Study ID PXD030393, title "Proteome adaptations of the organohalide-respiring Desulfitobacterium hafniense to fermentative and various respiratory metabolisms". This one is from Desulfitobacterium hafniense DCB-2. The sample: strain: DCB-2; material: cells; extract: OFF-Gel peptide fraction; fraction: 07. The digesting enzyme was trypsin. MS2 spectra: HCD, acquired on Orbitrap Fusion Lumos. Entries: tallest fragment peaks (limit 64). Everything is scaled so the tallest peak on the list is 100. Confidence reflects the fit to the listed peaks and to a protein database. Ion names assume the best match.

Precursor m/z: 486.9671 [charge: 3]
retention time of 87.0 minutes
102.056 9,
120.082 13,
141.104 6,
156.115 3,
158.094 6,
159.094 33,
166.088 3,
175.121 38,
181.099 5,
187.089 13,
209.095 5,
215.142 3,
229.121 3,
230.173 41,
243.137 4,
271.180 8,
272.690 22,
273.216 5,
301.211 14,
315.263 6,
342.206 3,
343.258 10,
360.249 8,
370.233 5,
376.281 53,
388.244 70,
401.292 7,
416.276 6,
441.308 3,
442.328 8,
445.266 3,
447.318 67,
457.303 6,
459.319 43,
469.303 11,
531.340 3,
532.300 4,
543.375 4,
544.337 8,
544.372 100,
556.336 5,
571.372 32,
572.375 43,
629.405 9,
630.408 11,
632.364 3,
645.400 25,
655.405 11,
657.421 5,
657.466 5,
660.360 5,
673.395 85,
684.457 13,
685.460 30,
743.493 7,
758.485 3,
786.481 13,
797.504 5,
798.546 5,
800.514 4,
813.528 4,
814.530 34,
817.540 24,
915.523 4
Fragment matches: y1 = 376.281 | y2 = 447.318 | y3 = 544.372 | y3^2 = 272.690 | b1 = 301.211 | b2 = 388.244 | b4 = 673.395 | b5 = 786.481 | b6 = 915.523 | y4-H2O = 655.405 | b2-H2O = 370.233 | b3-H2O = 469.303 | a1 = 273.216 | a2 = 360.249 | a3 = 459.319 | a4 = 645.400 | a5 = 758.485 | internal IE-CO = 215.142 | internal IE = 243.137 | imm E = 102.056 | imm W = 159.094 | intact tag = 230.173
Candidate: (tmt)-ASVWIEPAK(tmt) 99%
Molecular formula: C63[13C]8H113N13[15N]2O17; Precursor error: +10.0 ppm; Intensity explained: 60%; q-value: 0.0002; Organism: Desulfitobacterium hafniense; Neutral mass: 1457.879 Da